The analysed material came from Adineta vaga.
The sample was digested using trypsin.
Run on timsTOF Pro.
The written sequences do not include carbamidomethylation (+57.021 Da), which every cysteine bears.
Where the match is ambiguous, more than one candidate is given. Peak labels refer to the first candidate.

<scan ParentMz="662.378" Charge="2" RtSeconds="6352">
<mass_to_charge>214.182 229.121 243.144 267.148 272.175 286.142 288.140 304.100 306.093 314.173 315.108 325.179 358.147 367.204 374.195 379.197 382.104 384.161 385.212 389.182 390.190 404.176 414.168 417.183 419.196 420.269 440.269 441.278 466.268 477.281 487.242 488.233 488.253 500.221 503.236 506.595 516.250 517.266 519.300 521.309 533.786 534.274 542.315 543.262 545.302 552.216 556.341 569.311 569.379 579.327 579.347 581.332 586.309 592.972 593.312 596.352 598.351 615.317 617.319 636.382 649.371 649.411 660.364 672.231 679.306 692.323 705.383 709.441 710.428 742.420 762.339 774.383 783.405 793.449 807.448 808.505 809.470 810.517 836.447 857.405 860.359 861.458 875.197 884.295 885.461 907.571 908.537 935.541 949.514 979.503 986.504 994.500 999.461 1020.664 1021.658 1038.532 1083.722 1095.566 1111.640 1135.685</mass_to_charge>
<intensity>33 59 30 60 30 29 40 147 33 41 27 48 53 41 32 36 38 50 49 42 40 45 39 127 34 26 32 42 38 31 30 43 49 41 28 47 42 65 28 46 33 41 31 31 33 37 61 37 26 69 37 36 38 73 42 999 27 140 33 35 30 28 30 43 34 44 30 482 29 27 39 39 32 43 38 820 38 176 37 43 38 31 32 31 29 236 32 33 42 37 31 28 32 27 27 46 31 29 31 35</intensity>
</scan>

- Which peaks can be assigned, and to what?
  272.18 = y(2) | 596.35 = y(6) | 709.44 = y(7) | 808.51 = y(8) | 907.57 = y(9) | 1020.66 = y(10) | 1135.69 = y(11) | 304.10 = b(3) | 417.18 = b(4) | 516.25 = b(5) | 615.32 = b(6) | 579.33 = y(6)-NH3 | 807.45 = b(8)-H2O | 488.25 = a(5) | 229.12 = internal DL

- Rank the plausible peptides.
  GMDLVVIPAGVPR
How sure: 99%
Alternative assignments: none in contention

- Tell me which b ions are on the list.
  b3, b4, b5 and b6.